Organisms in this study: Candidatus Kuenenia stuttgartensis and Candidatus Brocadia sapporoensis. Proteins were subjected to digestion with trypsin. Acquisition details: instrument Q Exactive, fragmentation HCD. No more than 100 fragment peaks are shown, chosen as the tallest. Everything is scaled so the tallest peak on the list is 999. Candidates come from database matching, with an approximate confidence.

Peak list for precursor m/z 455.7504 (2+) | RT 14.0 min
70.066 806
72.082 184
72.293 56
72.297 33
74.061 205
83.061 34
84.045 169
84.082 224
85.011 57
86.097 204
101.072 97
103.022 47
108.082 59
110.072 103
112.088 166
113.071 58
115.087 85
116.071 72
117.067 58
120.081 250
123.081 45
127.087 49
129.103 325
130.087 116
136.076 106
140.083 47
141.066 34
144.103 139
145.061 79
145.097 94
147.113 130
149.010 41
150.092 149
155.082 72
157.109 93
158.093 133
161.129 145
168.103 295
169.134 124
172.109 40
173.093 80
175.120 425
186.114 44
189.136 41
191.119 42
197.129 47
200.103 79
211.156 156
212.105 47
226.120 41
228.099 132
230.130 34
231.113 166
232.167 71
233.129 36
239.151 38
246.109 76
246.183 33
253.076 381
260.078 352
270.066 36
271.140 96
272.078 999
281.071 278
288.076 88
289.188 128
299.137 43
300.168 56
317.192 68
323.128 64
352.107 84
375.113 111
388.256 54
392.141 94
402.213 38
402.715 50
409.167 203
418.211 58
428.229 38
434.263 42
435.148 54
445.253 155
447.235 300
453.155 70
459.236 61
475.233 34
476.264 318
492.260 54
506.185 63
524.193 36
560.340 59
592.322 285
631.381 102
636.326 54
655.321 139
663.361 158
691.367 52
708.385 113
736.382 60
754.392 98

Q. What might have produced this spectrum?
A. RVYGPYR [high, 99%]

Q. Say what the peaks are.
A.
70.066 → imm(P)
72.082 → imm(V)
112.088 → imm(R-NH3)
136.076 → imm(Y)
157.109 → y1-H2O
158.093 → y1-NH3
175.120 → y1
239.151 → b2-NH3
402.213 → b3-NH3
418.211 → y3-NH3
447.235 → p-NH3^2+
459.236 → b4-NH3
475.233 → y4-NH3
476.264 → b4
492.260 → y4
655.321 → y5
708.385 → a6
736.382 → b6
754.392 → y6

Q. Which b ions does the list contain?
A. b4 and b6.